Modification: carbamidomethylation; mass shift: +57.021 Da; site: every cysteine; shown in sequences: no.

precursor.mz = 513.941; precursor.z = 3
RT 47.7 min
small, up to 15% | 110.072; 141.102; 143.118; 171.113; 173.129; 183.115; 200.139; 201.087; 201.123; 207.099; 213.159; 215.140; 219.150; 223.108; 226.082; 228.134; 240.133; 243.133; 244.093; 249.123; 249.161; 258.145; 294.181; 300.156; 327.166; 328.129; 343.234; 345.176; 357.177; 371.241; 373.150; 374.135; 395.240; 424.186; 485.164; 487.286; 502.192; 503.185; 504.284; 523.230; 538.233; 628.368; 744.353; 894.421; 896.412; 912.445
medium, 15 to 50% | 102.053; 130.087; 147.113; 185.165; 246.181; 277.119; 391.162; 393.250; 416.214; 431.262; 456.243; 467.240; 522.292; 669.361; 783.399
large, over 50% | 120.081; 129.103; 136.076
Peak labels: Imm-F (120.081); y1-H2O (129.103); y1-NH3 (130.087); y1 (147.113); y2 (246.181); b5 2+ (258.145); internal-EAV (300.156); b3-H2O (327.166); b3 (345.176); internal-LEN (357.177); internal-ENF-H2O (373.150); internal-ENF (391.162); y3 (393.250); b4 (416.214); internal-FEF (424.186); internal-VLEN (456.243); y4-H2O (504.284); y4 (522.292); internal-NFEF (538.233); b6 (628.368); y5 (669.361); y6 (783.399); y7 (912.445)
Shortlist: {"SKEAVLENFEFVK": 0.99}
Elemental formula: C71H110N16O22
Theoretical neutral mass: 1538.7981 Da
Cleavages seen: 10 of 12
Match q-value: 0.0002
Neutral mass: 1538.801 Da

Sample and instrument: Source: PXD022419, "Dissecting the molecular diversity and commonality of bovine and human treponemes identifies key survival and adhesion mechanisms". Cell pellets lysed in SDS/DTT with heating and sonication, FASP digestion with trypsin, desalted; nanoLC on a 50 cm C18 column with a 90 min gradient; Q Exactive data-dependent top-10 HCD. The peptides come from proteins digested with trypsin. The spectra were recorded on Q Exactive.